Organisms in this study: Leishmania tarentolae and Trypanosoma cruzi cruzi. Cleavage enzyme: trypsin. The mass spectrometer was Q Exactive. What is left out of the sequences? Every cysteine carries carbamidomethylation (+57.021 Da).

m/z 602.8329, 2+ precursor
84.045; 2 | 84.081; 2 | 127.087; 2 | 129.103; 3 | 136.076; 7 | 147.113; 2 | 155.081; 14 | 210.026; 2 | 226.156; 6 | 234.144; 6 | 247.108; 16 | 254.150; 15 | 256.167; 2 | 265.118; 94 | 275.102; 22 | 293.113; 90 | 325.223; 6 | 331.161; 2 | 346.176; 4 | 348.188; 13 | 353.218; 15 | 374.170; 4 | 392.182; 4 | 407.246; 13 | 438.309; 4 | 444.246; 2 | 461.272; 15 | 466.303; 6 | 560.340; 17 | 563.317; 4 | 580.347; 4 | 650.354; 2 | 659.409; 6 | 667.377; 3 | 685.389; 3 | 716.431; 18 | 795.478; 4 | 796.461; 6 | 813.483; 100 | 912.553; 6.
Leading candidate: EYVPGVVLNSK (near certain, 99%)
Modifications: none
Molecular formula: C55H89N13O17
Precursor error: +1.1 ppm
Intensity explained: 91%
Bonds covered: 9 of 10
Observed mass: 1203.651 Da
Order taken from the database: E1-Y2
Assignments: imm E-H2O (84.045) | imm K-NH3 (84.081) | PG-CO internal (127.087) | y1-H2O (129.103) | imm Y (136.076) | y1 (147.113) | PG internal (155.081) | y2 (234.144) | VPG internal (254.150) | GVV internal (256.167) | a2 (265.118) | b2-H2O (275.102) | b2 (293.113) | y3-NH3 (331.161) | y3 (348.188) | VPGV internal (353.218) | b3-H2O (374.170) | b3 (392.182) | y8++ (407.246) | y4-NH3 (444.246) | y4 (461.272) | PGVVL internal (466.303) | y5 (560.340) | PGVVLN internal (580.347) | y6 (659.409) | y7 (716.431) | y8-H2O (795.478) | y8-NH3 (796.461) | y8 (813.483) | y9 (912.553)